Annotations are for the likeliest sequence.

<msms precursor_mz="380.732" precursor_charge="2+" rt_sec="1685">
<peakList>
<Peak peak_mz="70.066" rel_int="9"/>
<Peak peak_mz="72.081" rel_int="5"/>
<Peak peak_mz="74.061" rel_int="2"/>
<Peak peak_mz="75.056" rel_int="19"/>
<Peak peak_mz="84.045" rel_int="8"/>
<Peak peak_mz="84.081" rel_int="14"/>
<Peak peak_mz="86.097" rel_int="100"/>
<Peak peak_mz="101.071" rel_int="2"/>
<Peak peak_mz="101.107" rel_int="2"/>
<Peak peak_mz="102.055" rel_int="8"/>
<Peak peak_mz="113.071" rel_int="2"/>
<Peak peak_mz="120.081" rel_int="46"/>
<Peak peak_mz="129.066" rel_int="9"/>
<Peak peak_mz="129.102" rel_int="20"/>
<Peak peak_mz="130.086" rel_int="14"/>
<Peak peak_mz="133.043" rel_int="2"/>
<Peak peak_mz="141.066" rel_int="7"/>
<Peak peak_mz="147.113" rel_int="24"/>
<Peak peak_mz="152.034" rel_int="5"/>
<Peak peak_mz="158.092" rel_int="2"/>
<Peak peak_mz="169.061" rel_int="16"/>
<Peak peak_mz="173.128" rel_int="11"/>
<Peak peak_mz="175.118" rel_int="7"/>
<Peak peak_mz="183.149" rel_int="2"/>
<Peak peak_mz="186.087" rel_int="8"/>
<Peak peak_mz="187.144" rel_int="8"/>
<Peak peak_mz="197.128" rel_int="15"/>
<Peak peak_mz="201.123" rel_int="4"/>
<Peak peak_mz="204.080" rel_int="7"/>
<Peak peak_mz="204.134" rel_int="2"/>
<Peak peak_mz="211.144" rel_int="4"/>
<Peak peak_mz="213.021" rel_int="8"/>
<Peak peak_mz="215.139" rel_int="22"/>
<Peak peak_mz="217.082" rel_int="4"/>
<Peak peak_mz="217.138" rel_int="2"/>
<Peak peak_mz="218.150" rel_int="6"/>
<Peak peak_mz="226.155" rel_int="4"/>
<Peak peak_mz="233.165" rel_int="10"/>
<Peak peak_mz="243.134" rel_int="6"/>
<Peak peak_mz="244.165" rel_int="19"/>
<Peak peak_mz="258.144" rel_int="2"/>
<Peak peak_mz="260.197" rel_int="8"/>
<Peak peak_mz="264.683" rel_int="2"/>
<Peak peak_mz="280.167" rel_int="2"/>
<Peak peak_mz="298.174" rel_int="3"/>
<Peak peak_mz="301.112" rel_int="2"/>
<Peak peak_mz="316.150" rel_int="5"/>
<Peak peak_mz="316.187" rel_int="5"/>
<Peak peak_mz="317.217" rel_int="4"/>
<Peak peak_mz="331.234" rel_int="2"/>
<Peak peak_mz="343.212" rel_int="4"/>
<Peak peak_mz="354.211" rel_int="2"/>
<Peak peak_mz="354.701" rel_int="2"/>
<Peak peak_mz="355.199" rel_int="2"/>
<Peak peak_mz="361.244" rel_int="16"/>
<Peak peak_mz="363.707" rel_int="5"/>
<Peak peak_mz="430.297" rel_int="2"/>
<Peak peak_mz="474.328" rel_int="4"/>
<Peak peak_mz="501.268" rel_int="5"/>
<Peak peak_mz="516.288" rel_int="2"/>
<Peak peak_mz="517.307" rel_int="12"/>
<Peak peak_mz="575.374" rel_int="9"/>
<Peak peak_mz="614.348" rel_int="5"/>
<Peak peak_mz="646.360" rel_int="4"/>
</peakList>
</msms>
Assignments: [(147.113, "y1 +K"), (260.197, "y2 +L"), (361.244, "y3 +T"), (474.328, "y4 +I"), (575.374, "y5 +T"), (186.087, "b2 +GQ"), (501.268, "b5 +TIT"), (614.348, "b6 +L"), (129.102, "y1-H2O"), (130.086, "y1-NH3"), (343.212, "y6-H2O++"), (169.061, "b2-NH3"), (158.092, "a2"), (298.174, "internal TIT-H2O"), (316.187, "internal TIT"), (74.061, "immonium T"), (84.045, "immonium Q-NH3"), (84.081, "immonium K-NH3"), (86.097, "immonium L/I"), (101.071, "immonium Q"), (101.107, "immonium K")]
Rank 1: GQTITLK - fairly high
Mods: none
Chemical formula: C33H61N9O11
Calculated monoisotopic mass: 759.4491 Da
Intensity explained: 48%
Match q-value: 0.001

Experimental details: Organism(s): Dreissena polymorpha. Digestion protease: trypsin. Mass spectrometer: Q Exactive.